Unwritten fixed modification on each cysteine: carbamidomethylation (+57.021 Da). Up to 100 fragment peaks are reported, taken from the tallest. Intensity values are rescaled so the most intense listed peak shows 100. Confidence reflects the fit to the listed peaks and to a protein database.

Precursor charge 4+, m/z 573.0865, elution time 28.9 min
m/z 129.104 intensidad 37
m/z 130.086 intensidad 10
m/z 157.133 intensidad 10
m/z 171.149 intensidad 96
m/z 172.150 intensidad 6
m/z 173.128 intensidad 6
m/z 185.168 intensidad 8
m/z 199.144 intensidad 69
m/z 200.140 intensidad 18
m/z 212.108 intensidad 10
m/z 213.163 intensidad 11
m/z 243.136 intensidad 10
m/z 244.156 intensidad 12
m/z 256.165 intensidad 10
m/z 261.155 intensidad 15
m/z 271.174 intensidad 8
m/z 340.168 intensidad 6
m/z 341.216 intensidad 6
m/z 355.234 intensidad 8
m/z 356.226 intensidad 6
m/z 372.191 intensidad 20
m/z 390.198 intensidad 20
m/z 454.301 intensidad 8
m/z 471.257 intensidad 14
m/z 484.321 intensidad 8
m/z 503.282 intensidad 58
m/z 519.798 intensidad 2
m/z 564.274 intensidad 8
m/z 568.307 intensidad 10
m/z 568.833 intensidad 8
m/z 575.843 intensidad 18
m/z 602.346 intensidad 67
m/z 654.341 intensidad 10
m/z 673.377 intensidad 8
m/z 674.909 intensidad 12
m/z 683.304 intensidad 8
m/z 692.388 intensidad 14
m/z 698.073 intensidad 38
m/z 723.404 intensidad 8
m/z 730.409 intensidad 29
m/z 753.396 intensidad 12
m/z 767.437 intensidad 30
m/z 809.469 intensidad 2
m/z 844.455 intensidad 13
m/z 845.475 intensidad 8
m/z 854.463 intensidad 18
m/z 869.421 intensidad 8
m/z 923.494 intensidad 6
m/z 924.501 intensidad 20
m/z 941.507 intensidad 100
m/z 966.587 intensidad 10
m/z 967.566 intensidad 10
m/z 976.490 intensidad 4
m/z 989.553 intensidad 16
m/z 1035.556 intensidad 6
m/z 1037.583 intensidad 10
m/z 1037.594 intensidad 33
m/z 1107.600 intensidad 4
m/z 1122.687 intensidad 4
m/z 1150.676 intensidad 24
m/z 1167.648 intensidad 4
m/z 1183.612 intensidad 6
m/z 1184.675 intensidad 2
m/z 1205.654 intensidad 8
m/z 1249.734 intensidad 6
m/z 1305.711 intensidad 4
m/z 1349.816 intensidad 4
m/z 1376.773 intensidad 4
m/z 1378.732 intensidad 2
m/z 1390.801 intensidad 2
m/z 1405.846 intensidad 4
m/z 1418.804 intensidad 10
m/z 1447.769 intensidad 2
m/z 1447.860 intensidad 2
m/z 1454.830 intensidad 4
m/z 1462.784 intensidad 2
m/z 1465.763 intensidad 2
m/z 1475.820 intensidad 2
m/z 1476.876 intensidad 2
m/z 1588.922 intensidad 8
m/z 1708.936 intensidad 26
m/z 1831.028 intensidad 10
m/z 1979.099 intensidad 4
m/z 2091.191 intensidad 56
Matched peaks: y9 (941.507); a2 (171.149); b2 (199.144); y5 (602.346); y4 (503.282); y20 (2091.191); y1-H2O (129.104); y7 (730.409); y3-H2O (372.191); y3 (390.198); y16++ (854.463); internal-AK (200.140); y19++ (989.553); y2 (261.155); y9++ (471.257); y8 (844.455); b13++ (674.909); y10-NH3 (1037.583); internal-PGEKLE (654.341); y1-NH3 (130.086); y4-H2O++ (243.136); internal-IAA (256.165); y6 (673.377); b5 (454.301); internal-AAK (271.174); internal-VIAA (355.234); precursor-NH3++++ (568.833); y16-H2O++ (845.475); internal-GAVI (341.216); y9-H2O (923.494); y11 (1183.612); a2 M+1 (172.150)
Top hit: VVIAAKPGEKLEIPNGAVIENK (prob. 99%)
Calculated mass: 2288.3104 Da | Matched intensity: 63% | Bonds covered: 13 of 21 | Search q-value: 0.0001 | Precursor neutral mass: 2288.317 Da | Stretches of unproven order: P7-L11, E12-I13, N21-K22

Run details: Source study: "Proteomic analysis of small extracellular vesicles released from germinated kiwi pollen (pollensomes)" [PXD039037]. Organism: Actinidia chinensis. Sample details: material: extracellular vesicles from pollen; treatment: germinated pollen; medium: germination medium (10% sucrose, boric acid, calcium nitrate). Protein digestion was performed with trypsin. Note that the instrument was TripleTOF 6600.